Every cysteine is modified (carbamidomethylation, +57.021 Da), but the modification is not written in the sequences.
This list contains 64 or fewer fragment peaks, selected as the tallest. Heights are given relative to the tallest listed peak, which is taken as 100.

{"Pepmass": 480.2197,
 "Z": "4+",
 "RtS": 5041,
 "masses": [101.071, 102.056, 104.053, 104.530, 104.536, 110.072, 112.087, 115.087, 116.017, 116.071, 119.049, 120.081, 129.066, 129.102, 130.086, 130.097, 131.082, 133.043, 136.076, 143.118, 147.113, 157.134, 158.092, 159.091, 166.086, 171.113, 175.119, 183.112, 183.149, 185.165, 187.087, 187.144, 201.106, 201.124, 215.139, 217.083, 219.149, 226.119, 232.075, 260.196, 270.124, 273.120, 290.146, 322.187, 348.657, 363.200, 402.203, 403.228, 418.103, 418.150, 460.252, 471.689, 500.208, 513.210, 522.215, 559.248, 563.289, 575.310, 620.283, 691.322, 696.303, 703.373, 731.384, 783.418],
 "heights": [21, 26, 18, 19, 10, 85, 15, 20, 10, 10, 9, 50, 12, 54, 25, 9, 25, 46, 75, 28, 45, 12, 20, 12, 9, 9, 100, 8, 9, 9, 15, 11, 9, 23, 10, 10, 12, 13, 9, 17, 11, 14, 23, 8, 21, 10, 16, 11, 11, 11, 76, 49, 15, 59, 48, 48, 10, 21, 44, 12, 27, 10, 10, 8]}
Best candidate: RDSAEHMDTIAACGIDR (secure, 99%)
Monoisotopic mass: 1916.8469 Da | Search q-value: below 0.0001 | From protein: Bifunctional purine biosynthesis protein PurH (purH, A0ABR4RB19) | Location: 79-95 | Protein's organism: Bordetella bronchiseptica | Measured neutral mass: 1916.850 Da | Residues the ladder does not order: R1-E5, M7-D8, I10-A11
Annotated peaks:
immonium E 102.056
immonium M 104.053
immonium H 110.072
immonium R-17 112.087
immonium C(cam) 133.043
int. GI-28 143.118
y1-17 158.092
int. GI 171.113
y1 175.119
int. TI-28 187.144
int. TI 215.139
int. DT 217.083
int. AC 232.075
y2-17 273.120
y2 290.146
b6^2 348.657
y3 403.228
y4 460.252
b8^2 471.689
b9-18^2 513.210
b9^2 522.215
b5 559.248
y5 620.283
y6 691.322
b6 696.303

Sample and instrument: Sample: Bordetella bronchiseptica. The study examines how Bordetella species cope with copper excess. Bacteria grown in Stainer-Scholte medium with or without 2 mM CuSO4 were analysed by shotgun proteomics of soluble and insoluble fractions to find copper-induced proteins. Recorded for this sample: material: cells; medium: Stainer-Scholte medium. The sample was digested using trypsin. Note that the instrument was Q Exactive.